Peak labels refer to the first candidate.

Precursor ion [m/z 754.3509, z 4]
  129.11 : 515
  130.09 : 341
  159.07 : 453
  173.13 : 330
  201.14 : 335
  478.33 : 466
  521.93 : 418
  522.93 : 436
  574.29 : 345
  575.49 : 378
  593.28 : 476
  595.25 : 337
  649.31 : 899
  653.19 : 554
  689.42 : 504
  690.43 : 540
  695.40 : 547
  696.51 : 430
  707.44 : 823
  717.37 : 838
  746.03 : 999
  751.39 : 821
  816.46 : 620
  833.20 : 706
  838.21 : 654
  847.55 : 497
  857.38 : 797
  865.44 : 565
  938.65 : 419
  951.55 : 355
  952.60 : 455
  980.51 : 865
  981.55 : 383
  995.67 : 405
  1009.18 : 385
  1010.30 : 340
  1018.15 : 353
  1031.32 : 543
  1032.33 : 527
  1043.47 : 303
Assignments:
mz,ion
980.51,y9
707.44,y6
857.38,b7
833.20,b14++
816.46,y16++
865.44,y8
593.28,y5
478.33,y4
159.07,immonium W
981.55,y9 iso1
1018.15,b18++
1043.47,b8
Candidate: SHRTEMDWVLKHSGPN[+0.9840]SADSANDGFVR - 75%; else other - 25%
Neutral mass: 3013.374 Da

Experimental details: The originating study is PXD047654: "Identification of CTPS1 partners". In terms of species, the sample is from Homo sapiens. Sample conditions: strain: HEK293T; material: cells; extract: GFP-Trap immunoprecipitate, on-bead tryptic digest. Digestion protease: trypsin. Instrument: Orbitrap Fusion; fragmentation: HCD. Expect fragment mass errors of up to 0.5 m/z.